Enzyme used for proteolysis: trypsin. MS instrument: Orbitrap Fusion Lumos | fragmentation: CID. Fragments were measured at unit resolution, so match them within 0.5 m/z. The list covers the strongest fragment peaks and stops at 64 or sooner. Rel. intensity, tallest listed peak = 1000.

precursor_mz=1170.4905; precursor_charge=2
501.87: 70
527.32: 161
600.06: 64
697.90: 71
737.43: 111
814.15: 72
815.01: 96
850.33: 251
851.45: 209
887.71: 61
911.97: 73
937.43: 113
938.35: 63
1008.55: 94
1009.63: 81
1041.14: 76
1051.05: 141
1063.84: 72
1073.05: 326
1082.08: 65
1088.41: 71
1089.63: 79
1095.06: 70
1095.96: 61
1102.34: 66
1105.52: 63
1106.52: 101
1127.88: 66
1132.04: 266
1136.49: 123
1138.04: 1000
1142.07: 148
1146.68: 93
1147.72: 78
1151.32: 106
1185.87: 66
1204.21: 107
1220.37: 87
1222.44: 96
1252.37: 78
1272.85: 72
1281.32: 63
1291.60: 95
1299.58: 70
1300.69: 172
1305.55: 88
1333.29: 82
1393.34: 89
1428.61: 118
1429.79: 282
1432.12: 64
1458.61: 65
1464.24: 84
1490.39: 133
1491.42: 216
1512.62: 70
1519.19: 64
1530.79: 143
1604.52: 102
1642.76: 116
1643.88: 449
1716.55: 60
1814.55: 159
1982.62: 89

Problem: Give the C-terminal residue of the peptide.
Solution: Aspartate, written D.

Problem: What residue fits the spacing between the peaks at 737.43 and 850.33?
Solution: A residue mass of 113.08, that of leucine or isoleucine (L/I), matches the observed gap of 112.90.

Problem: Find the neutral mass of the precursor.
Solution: 2338.966 Da, found by subtracting 1.00728 from the m/z and multiplying the difference by 2.

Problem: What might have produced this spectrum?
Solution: [TMT6plex]-EPAPLLSAQYETLS[Phospho]DS[Phospho]DD
Confidence: 0.90

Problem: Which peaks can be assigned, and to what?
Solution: b6 850.33; b3 527.32; y12 1490.39; b9 1136.49; b11 1428.61; b13 1642.76; b7 937.43; b5 737.43; y9 1204.21; b8 1008.55; y8 1041.14; y7 911.97; y7-H3PO4 814.15; y5 697.90; b10 1299.58; b12-NH3 1512.62; y5-H3PO4 600.06; b7 M+1 938.35; y14 1716.55

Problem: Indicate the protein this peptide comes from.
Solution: Nuclear receptor corepressor 1 (NCOR1, O75376), residues 2423 to 2440.

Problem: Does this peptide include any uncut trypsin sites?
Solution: None present.

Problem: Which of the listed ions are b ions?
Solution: b3, b5, b6, b7, b8, b9, b10, b11 and b13.

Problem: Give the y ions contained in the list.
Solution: y5, y7, y8, y9, y12 and y14.